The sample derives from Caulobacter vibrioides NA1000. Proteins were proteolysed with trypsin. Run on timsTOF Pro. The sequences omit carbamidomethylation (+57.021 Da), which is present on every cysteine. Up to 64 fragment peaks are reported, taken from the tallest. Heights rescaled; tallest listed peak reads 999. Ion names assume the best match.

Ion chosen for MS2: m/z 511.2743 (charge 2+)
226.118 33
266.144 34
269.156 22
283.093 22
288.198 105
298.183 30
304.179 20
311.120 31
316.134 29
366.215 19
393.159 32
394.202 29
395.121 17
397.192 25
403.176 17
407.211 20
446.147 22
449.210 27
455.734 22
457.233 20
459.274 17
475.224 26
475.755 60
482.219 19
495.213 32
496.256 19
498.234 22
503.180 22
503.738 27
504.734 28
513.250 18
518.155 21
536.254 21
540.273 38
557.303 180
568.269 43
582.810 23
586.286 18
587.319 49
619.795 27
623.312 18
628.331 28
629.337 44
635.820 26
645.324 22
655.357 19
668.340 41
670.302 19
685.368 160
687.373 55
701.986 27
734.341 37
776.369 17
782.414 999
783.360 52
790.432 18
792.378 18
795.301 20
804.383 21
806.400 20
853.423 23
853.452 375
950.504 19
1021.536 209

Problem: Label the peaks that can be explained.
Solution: {"782.414": "y8", "853.452": "y9", "1021.536": "parent", "557.303": "y5", "685.368": "y7", "288.198": "y2", "475.755": "y10(2+)", "668.340": "y7-17", "540.273": "y5-17", "734.341": "b9", "226.118": "APG internal", "394.202": "b5", "628.331": "y6", "366.215": "a5", "950.504": "y10"}

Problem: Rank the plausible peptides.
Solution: APAPGAPGDLR (0.99)